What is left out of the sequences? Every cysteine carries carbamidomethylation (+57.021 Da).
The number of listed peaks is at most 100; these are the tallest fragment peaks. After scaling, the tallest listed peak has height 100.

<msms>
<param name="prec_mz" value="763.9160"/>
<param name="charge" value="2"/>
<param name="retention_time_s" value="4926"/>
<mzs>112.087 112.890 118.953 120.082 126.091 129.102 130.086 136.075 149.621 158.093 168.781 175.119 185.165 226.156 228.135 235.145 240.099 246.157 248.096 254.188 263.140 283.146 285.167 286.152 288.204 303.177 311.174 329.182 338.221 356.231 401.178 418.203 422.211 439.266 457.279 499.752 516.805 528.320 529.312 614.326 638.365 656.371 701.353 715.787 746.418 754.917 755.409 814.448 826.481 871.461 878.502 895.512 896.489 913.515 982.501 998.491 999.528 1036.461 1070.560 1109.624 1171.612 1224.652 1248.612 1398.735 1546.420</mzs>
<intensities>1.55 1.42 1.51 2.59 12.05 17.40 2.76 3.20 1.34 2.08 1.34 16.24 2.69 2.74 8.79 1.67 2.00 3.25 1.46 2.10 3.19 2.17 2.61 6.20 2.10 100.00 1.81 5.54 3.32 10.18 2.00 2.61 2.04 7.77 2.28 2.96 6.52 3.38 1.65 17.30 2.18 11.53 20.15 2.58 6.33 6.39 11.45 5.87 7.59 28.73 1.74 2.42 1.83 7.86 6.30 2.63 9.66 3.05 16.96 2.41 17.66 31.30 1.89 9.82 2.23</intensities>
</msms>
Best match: (ac)-KGKTAQGLSPVDQR
Est. probability: 0.90
Competing matches: KGK(ac)TAQGLSPVDQR - 0.05
Modifications: acetylation on the N-terminus
Calculated monoisotopic mass: 1525.8213 Da
Mass error: -2.5 ppm
Intensity explained: 76%
Protein: E3 ubiquitin-protein ligase TRIM33 (TRIM33, Q9UPN9)
Species: Homo sapiens
Order taken from the database: K1-G2, P10-V11
Interpreted peaks (best match): {"imm(R-17)": 112.087, "y1-17": 158.093, "y1": 175.119, "b2": 228.135, "y2-18": 285.167, "y2-17": 286.152, "y2": 303.177, "b3-18": 338.221, "b3": 356.231, "y3-17": 401.178, "y3": 418.203, "b4-18": 439.266, "b4": 457.279, "b5": 528.320, "y5": 614.326, "b6-18": 638.365, "b6": 656.371, "y6": 701.353, "prec-18(2+)": 754.917, "prec-17(2+)": 755.409, "y7": 814.448, "b8": 826.481, "y8": 871.461, "b9-18": 895.512, "b9-17": 896.489, "b9": 913.515, "y9-17": 982.501, "y9": 999.528, "y10": 1070.560, "b11": 1109.624, "y11": 1171.612, "b12": 1224.652}

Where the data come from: The sample derives from Homo sapiens. The proteins were cleaved with trypsin. The technique used to fragment the peptides was HCD.